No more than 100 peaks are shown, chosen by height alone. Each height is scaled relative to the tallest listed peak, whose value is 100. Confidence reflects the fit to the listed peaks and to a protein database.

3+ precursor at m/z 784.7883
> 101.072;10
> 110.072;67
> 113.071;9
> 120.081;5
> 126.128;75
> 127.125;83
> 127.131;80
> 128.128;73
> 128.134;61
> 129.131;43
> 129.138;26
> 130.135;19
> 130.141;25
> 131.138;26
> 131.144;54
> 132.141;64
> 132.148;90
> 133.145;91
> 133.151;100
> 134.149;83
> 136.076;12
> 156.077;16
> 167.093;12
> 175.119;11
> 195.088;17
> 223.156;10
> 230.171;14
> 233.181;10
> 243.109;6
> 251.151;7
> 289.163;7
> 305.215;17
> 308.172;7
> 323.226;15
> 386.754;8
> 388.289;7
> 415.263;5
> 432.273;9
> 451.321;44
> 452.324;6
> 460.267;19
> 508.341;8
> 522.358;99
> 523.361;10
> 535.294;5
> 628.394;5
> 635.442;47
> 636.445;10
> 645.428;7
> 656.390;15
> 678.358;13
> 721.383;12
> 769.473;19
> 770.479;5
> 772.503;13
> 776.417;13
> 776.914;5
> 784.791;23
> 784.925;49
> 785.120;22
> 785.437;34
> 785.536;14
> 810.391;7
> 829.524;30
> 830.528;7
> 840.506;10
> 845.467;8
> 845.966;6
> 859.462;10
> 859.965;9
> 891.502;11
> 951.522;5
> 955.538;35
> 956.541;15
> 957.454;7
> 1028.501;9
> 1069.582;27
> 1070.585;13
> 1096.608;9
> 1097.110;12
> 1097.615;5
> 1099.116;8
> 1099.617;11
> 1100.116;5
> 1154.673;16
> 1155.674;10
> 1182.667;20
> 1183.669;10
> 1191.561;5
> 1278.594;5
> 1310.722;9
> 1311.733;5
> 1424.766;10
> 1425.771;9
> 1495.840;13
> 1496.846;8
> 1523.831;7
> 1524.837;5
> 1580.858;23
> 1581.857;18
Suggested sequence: RFGVPVIADGGIQNVGHIAK[TMTpro] (99%)
Mods: a TMTpro tag on K20; Molecular formula: C100[13C]7H175N29[15N]2O28; Explained intensity: 83%; Residues whose order the peaks leave open: R1-V4, P5-V6
Interpreted peaks:
101.072,imm. Q
110.072,imm. H
120.081,imm. F
126.128,reporter ion
127.125,reporter ion
127.131,reporter ion
128.128,reporter ion
128.134,reporter ion
129.131,reporter ion
129.138,reporter ion
130.135,reporter ion
130.141,reporter ion
131.138,reporter ion
131.144,reporter ion
132.141,reporter ion
132.148,reporter ion
133.145,reporter ion
133.151,reporter ion
134.149,reporter ion
167.093,int GH-28
195.088,int GH
223.156,int HI-28
243.109,int QN
251.151,int HI
305.215,cleaved tag
308.172,int GHI
386.754,y4^2
415.263,y5^2
432.273,a4
451.321,y1
452.324,y1 M+1
460.267,b4
522.358,y2
523.361,y2 M+1
535.294,b11^2
628.394,a6
635.442,y3
636.445,y3 M+1
656.390,b6
769.473,b7
770.479,b7 M+1
772.503,y4
784.791,prec^3
785.120,prec^3 M+1
829.524,y5
830.528,y5 M+1
840.506,b8
859.462,b17^2
859.965,b17^2 M+1
951.522,b19^2
955.538,b9
956.541,b9 M+1
1069.582,b11
1070.585,b11 M+1
1154.673,a12
1155.674,a12 M+1
1182.667,b12
1183.669,b12 M+1
1310.722,b13
1311.733,b13 M+1
1424.766,b14
1425.771,b14 M+1
1495.840,a15
1496.846,a15 M+1
1523.831,b15
1524.837,b15 M+1
1580.858,b16
1581.857,b16 M+1

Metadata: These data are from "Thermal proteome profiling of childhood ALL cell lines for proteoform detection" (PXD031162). The sample analysed here came from Homo sapiens. Sample conditions: material: cells; health: childhood B cell precursor acute lymphoblastic leukemia; extract: soluble protein after heat treatment; fraction: 55. Protein digestion was performed with trypsin. Acquisition: HCD on Q Exactive HF.